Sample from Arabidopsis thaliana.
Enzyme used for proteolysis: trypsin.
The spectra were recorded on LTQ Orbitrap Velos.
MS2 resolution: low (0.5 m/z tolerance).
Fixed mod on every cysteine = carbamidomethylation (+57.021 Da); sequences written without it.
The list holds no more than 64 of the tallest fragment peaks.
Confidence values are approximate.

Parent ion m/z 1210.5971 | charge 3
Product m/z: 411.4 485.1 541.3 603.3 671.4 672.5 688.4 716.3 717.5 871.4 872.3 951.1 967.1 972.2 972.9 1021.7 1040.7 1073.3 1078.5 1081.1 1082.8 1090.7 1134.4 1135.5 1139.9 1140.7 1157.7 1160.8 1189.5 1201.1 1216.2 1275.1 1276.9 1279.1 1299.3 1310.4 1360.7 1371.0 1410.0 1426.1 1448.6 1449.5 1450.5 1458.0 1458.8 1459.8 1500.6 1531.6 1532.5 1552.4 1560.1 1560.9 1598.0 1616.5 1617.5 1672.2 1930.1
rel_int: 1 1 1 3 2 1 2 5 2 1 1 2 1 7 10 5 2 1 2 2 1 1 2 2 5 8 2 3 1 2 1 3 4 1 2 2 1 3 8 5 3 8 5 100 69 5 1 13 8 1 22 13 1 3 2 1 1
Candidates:
1. VLWIGFPPTATQCNDEQ[+0.9840]ILHNAM[+15.9949]ILFGEIER (prob. 40%)
2. VLWIGFPPTATQCNDEQILHN[+0.9840]AM[+15.9949]ILFGEIER (prob. 15%)
3. VLWIGFPPTATQ[+0.9840]CNDEQILHNAM[+15.9949]ILFGEIER (prob. 15%)
4. VLWIGFPPTATQCN[+0.9840]DEQILHNAM[+15.9949]ILFGEIER (prob. 15%)
5. anything else (prob. 15%)
The fragments leave the site open.
Measured neutral mass: 3628.769 Da
Fragment annotation for the first candidate:
  603.3 y5
  1930.1 y16
  1310.4 y22++
  1458.0 y25++
  972.2 y25+++
  1531.6 y26++
  1560.1 y27++
  1616.5 y28++
  1139.9 y29+++
  716.3 b6
  1448.6 y25-H2O++
  688.4 a6
  717.5 b6 isotope